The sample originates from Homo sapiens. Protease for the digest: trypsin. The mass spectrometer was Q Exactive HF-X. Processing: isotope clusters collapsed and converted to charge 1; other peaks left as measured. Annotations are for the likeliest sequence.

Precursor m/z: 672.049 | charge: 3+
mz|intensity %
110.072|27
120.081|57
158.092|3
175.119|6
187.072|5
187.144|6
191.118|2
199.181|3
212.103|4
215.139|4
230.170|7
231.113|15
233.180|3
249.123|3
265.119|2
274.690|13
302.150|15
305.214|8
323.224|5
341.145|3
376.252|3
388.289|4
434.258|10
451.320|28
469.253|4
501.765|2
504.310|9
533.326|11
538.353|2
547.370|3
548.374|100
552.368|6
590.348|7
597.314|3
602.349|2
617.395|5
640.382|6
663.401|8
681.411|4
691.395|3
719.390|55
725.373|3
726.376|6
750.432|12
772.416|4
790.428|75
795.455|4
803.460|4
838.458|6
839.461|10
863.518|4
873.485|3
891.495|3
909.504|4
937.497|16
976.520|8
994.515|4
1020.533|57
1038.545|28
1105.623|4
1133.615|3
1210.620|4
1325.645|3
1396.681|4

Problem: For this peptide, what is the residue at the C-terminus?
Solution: Lysine (K).

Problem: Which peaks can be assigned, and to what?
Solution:
y1 +K[+304.2071]: 451.320
y2 +P: 548.374
y2++: 274.690
y3 +D: 663.401
y4 +S: 750.432
y5 +L: 863.518
b1 +[+304.2071]-E: 434.258
b2 +V: 533.326
b3 +G: 590.348
b4 +E: 719.390
b5 +A: 790.428
b6 +F: 937.497
b7 +T: 1038.545
b5-H2O: 772.416
b7-H2O: 1020.533
b8-H2O: 1133.615
a4: 691.395
a6: 909.504
internal-GE: 187.072
internal-TI-CO: 187.144
internal-TI: 215.139
internal-FT-H2O: 231.113
internal-FT: 249.123
imm(F): 120.081
whole tag: 305.214

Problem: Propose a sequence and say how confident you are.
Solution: [+304.2071]-EVGEAFTILSDPK[+304.2071]
How sure: high
Alternative assignments: nothing close